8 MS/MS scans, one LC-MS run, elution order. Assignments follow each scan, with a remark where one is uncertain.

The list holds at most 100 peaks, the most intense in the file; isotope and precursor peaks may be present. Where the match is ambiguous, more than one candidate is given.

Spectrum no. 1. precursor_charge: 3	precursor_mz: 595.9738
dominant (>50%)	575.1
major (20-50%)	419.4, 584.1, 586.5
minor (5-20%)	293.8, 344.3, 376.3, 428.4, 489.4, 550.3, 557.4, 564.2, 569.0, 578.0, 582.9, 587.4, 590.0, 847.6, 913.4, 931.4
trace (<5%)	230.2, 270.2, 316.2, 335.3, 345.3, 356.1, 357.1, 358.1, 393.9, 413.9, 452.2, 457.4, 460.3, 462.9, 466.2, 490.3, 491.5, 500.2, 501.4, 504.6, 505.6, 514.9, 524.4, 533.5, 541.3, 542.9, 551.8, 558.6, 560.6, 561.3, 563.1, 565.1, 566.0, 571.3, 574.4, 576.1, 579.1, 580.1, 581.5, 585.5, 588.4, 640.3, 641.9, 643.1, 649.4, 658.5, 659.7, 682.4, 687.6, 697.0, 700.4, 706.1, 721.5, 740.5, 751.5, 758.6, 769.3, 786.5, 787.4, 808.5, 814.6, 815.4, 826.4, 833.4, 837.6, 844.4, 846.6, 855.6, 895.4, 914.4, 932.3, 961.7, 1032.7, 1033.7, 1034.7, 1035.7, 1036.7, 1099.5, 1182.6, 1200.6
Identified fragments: 376.3 = y1; 489.4 = y2; 586.5 = y3; 293.8 = y3++; 687.6 = y4; 344.3 = y4++; 428.4 = y6++; 931.4 = b7; 514.9 = b8++; 1099.5 = b9; 550.3 = b9++; 1200.6 = b10; 706.1 = b12++; 419.4 = y6-H2O++; 585.5 = y10-H2O++; 833.4 = b7-H3PO4; 913.4 = b7-H2O; 541.3 = b9-H2O++; 1182.6 = b10-H2O; 551.8 = b10-H3PO4++; 640.3 = b11-H2O++; 697.0 = b12-H2O++; 590.0 = precursor-H2O+++; 490.3 = y2 isotope; 587.4 = y3 isotope; 914.4 = b7-H2O isotope; 932.3 = b7 isotope
Putative peptide: (+229.16)-SS(+79.97)DTSGSPATPLK(+229.16)
ID confidence: 50%
Close rivals: (+229.16)-S(+79.97)SDTSGSPATPLK(+229.16) (25%); (+229.16)-SSDT(+79.97)SGSPATPLK(+229.16) (15%); (+229.16)-SSDTS(+79.97)GSPATPLK(+229.16) (10%)
The site of the modification is ambiguous.
From protein: Amyloid beta A4 precursor protein-binding family B member 1-interacting protein (APBB1IP, Q7Z5R6)

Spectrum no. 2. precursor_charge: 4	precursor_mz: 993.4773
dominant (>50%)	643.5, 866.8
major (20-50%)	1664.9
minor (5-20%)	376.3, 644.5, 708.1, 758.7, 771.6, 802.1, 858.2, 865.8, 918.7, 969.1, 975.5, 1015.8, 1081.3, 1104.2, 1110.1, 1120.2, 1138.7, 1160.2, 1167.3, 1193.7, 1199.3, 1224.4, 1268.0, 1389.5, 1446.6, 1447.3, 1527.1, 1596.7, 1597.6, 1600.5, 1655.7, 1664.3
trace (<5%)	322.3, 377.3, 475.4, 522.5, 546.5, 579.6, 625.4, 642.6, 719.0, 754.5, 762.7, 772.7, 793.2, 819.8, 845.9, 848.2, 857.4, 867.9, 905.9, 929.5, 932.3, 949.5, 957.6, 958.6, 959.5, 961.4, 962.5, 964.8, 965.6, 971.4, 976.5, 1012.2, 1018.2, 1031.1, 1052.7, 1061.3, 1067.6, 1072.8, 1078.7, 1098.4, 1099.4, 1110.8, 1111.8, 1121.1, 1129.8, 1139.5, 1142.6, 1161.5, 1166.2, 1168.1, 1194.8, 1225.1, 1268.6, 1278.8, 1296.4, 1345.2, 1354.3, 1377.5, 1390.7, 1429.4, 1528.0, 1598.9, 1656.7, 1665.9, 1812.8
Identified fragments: 376.3 = y1; 475.4 = y2; 546.5 = y3; 643.5 = y4; 322.3 = y4++; 771.6 = y5; 918.7 = y6; 1078.7 = y7; 1193.7 = y8; 1120.2 = y19++; 1278.8 = y22++; 522.5 = b5++; 579.6 = b6++; 708.1 = b8++; 758.7 = b9++; 802.1 = b10++; 866.8 = b11++; 958.6 = b13++; 1081.3 = b15++; 1138.7 = b16++; 1167.3 = b17++; 1224.4 = b18++; 1268.0 = b19++; 1296.4 = b20++; 1389.5 = b22++; 1600.5 = b25++; 1664.3 = b26++; 377.3 = y1 isotope; 644.5 = y4 isotope; 772.7 = y5 isotope; 1194.8 = y8 isotope
Putative peptide: (+229.16)-K(+229.16)QEAQNEQTSEPSNMDGNSGDADC(+57.02)FQPAVK(+229.16) selected as M+1
ID confidence: 55%
Close rivals: (+229.16)-K(+229.16)QEAQNEQTSEPSNMDGN(+0.98)SGDADC(+57.02)FQPAVK(+229.16) (30%); (+229.16)-K(+229.16)QEAQN(+0.98)EQTSEPSNMDGNSGDADC(+57.02)FQPAVK(+229.16) (10%)
The 1 Da shift has two readings: isotope or deamidation.
From protein: General transcription factor IIH subunit 1 (GTF2H1, P32780)

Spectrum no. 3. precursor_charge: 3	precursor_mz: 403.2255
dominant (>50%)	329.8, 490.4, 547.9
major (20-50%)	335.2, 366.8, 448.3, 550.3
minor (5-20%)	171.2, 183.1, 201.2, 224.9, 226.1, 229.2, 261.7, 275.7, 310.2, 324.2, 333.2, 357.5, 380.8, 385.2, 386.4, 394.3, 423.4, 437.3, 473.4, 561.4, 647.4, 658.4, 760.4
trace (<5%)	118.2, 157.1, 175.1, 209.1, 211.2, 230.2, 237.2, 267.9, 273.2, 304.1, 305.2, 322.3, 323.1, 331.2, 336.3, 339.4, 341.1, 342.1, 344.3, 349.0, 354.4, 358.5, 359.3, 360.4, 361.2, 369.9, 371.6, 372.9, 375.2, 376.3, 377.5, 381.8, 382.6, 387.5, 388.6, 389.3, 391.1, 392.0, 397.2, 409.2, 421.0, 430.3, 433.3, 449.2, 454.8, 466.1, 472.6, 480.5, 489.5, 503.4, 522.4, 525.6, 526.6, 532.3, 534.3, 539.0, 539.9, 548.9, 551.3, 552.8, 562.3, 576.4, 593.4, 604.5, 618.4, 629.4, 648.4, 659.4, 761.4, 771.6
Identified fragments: 335.2 = y2; 448.3 = y3; 224.9 = y3++; 561.4 = y4; 658.4 = y5; 329.8 = y5++; 771.6 = y6; 454.8 = y7++; 490.4 = y8++; 547.9 = y9++; 229.2 = b2; 550.3 = b5; 275.7 = b5++; 647.4 = b6; 324.2 = b6++; 760.4 = b7; 380.8 = b7++; 430.3 = y3-H2O; 201.2 = a2; 409.2 = a4; 437.3 = b4 or b8++; 449.2 = y3 isotope; 551.3 = b5 isotope; 562.3 = y4 isotope; 648.4 = b6 isotope; 659.4 = y5 isotope; 761.4 = b7 isotope
Putative peptide: LDAHLPLLC(+57.02)R
ID confidence: 99%
Elemental formula: C53H90N16O14S
Share of listed intensity explained: 66%
From protein: BLOC-2 complex member HPS6 (HPS6, Q86YV9)
Residues the ladder does not order: C9-R10

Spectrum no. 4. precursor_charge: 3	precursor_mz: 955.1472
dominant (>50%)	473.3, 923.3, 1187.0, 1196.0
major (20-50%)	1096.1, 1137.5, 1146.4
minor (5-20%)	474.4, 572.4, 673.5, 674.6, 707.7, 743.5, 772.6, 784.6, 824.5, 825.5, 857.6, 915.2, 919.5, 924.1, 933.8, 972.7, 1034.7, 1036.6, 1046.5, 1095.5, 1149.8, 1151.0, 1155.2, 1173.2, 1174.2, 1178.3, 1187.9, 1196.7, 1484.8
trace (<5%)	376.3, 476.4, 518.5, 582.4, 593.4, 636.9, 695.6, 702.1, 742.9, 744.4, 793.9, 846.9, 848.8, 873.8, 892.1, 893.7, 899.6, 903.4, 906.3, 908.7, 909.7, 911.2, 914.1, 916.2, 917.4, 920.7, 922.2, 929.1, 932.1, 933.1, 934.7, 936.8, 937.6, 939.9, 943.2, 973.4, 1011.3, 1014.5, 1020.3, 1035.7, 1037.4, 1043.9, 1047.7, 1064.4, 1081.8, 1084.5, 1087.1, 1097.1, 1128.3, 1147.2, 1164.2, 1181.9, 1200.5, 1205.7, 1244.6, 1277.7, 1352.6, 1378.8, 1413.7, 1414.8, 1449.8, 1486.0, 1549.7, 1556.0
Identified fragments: 376.3 = y1; 473.3 = y2; 572.4 = y3; 673.5 = y4; 772.6 = y5; 919.5 = y6; 1034.7 = y7; 1277.7 = y9; 1378.8 = y10; 1449.8 = y11; 582.4 = b3; 824.5 = b5; 1036.6 = b7; 1413.7 = b10; 1484.8 = b11; 742.9 = b11++; 857.6 = b13++; 915.2 = b14++; 972.7 = b15++; 1095.5 = b17++; 1146.4 = b18++; 1196.0 = b19++; 784.6 = b12-H2O++; 1187.0 = b19-H2O++ or b19-NH3++; 474.4 = y2 isotope; 674.6 = y4 isotope; 825.5 = b5 isotope; 1035.7 = y7 isotope; 1037.4 = b7 isotope; 1414.8 = b10 isotope; 1486.0 = b11 isotope
Putative peptide: (+229.16)-QSHLEPDTFEATQDDM(+15.99)VTVPK(+229.16) selected as M+1
ID confidence: 99%
Elemental formula: C118[13C]8H198N28[15N]2O43S
Share of listed intensity explained: 57%
From protein: SH2 domain-containing protein 3C (SH2D3C, Q8N5H7)
Residues the ladder does not order: Q1-H3, L4-E5, P6-D7, T8-E10

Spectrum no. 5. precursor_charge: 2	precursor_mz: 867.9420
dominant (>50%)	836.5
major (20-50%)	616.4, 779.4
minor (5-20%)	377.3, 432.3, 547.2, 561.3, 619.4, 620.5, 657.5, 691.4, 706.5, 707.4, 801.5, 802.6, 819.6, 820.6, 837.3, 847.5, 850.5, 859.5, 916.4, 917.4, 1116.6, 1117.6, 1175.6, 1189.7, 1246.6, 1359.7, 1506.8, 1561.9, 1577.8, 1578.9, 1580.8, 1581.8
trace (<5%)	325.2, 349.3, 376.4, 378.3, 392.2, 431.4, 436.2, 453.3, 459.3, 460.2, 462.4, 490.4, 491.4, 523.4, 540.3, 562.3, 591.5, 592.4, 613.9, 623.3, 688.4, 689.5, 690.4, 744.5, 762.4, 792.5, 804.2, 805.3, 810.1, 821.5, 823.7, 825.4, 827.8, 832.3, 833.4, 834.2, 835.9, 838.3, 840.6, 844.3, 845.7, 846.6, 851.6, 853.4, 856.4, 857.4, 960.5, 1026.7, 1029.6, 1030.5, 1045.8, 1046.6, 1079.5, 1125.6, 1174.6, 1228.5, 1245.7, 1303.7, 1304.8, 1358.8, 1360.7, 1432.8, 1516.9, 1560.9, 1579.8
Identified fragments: 432.3 = y3; 561.3 = y4; 690.4 = y5; 916.4 = y7; 1029.6 = y8; 1116.6 = y9; 1245.7 = y10; 1358.8 = y11; 377.3 = b1; 490.4 = b2; 619.4 = b3; 706.5 = b4; 819.6 = b5; 1045.8 = b7; 1174.6 = b8; 1303.7 = b9; 1432.8 = b10; 1560.9 = b11; 1228.5 = y10-NH3; 688.4 = b4-H2O; 801.5 = b5-H2O; 349.3 = a1; 462.4 = a2; 591.5 = a3; 378.3 = b1 isotope; 491.4 = b2 isotope; 689.5 = b4-H2O isotope
Putative peptide: (+229.16)-FLESLPEEEQ(+0.98)QR
ID confidence: 40%
Close rivals: (+229.16)-FLESLPEEEQQ(+0.98)R (10%); something unlisted (50%)
The site of the modification is ambiguous.

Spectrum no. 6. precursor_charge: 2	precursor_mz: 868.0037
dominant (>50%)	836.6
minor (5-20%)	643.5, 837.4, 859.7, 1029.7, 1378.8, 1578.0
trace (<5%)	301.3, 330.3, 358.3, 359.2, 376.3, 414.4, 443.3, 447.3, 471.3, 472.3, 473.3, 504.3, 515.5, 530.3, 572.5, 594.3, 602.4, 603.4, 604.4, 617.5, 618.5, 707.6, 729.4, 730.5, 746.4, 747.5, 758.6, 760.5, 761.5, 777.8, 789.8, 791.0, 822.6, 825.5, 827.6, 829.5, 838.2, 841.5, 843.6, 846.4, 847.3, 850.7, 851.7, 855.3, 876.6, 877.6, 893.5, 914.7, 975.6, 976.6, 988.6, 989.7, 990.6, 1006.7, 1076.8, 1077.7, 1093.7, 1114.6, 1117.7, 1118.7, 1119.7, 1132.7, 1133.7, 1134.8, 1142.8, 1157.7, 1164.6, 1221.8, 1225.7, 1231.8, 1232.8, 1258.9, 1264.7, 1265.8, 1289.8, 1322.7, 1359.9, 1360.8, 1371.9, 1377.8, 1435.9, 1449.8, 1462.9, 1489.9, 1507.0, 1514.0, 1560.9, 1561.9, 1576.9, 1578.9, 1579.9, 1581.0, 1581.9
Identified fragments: 376.3 = y1; 504.3 = y2; 617.5 = y3; 1132.7 = y8; 471.3 = b2; 602.4 = b3; 472.3 = b2 isotope; 603.4 = b3 isotope
Putative peptide: (+229.16)-QLMGTVEELQK(+229.16) selected as M+1
ID confidence: 30%
Close rivals: (+229.16)-QLMGTVEELQ(+0.98)K(+229.16) (25%); (+229.16)-Q(+0.98)LMGTVEELQK(+229.16) (10%); something unlisted (35%)
The 1 Da shift has two readings: isotope or deamidation.

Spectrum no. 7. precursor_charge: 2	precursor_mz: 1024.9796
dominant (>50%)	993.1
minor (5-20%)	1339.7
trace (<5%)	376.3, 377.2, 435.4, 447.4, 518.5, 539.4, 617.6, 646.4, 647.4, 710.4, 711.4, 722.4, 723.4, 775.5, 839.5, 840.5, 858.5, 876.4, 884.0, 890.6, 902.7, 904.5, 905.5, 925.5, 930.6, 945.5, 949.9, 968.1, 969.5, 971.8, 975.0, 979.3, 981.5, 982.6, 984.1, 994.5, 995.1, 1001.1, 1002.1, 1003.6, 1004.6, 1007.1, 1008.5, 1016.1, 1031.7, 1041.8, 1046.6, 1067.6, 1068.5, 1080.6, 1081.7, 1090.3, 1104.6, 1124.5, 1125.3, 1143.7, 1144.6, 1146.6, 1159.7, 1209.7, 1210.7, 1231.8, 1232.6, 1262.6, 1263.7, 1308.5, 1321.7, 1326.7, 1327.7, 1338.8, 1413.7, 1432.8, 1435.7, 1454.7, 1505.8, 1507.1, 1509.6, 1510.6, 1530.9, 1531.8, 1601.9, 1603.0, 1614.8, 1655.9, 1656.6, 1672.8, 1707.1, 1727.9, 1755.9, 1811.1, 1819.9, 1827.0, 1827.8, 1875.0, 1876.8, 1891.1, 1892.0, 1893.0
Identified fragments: 722.4 = y6; 1338.8 = y12
Putative peptide: (+229.16)-M(+15.99)AFDEEVGSDSAELFR selected as M+1
ID confidence: 85%
Close rivals: something unlisted (15%)
Elemental formula: C85[13C]4H135N20[15N]O32S
Share of listed intensity explained: 4%
From protein: Myotubularin-related protein 5 (SBF1, O95248)
Residues the ladder does not order: M1-D4, E5-D10, S11-R16

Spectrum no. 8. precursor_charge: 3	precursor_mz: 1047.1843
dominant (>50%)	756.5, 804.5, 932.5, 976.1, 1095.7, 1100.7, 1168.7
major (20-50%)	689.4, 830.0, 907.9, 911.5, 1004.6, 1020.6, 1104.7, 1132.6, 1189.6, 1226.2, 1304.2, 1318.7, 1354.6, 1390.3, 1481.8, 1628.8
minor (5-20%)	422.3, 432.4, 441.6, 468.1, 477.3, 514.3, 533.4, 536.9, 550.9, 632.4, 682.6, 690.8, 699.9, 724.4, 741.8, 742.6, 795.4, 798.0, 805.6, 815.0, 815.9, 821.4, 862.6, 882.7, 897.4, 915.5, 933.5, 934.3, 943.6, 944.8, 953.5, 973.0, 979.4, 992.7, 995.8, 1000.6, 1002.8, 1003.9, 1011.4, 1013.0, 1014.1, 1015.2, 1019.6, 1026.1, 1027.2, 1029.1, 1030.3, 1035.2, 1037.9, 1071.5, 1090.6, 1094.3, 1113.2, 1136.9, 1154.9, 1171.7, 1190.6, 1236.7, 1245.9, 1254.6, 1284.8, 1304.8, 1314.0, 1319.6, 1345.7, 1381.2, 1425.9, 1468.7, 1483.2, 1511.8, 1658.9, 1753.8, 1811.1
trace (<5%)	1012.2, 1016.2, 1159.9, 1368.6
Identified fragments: 432.4 = y4; 533.4 = y5; 632.4 = y6; 689.4 = y7; 804.5 = y8; 932.5 = y9; 1132.6 = y11; 1189.6 = y12; 1318.7 = y13; 1481.8 = y14; 741.8 = y14++; 1628.8 = y15; 815.0 = y15++; 1020.6 = y19++; 1094.3 = y20++; 1314.0 = y25++; 514.3 = b2; 795.4 = b5; 953.5 = b7; 477.3 = b7++; 1100.7 = b8; 550.9 = b8++; 1284.8 = b10; 699.9 = b11++; 1511.8 = b12; 756.5 = b12++; 1658.9 = b13; 830.0 = b13++; 911.5 = b14++; 976.1 = b15++; 1004.6 = b16++; 1104.7 = b18++; 1168.7 = b19++; 1226.2 = b20++; 1254.6 = b21++; 1304.2 = b22++; 1354.6 = b23++; 1390.3 = b24++; 1425.9 = b25++; 1483.2 = b26++; 915.5 = y9-NH3; 1171.7 = y12-H2O; 862.6 = y16-H2O++; 995.8 = b16-H2O++; 1095.7 = b18-H2O++; 1345.7 = b23-H2O++; 1381.2 = b24-H2O++; 805.6 = y8 isotope; 933.5 = y9 isotope; 1190.6 = y12 isotope; 1319.6 = y13 isotope
Putative peptide: (+229.16)-M(+15.99)HPALSAFPSNIFYEGSLQN(+0.98)GVTAADR
ID confidence: 98%
Elemental formula: C136[13C]4H212N35[15N]O44S
Share of listed intensity explained: 76%
From protein: Regulator of nonsense transcripts 1 (UPF1, Q92900)
Residues the ladder does not order: M1-H2, P3-L5, S6-A7, P9-S10, S17-L18

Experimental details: Material from Homo sapiens was analysed. Conditions of this sample: run type: fraction series; strain: Jurkat; material: cells; health: T-cell acute lymphoblastic leukemia cell line; time: 4 hours; tmt channels: vehicle (DMSO) x3, ALV1 1 µM, ALV2 1 µM; fraction: 12. The protease here was trypsin. Fragmentation by CID; spectra measured on Orbitrap Fusion Lumos. Fragments were measured at unit resolution, so match them within 0.5 m/z.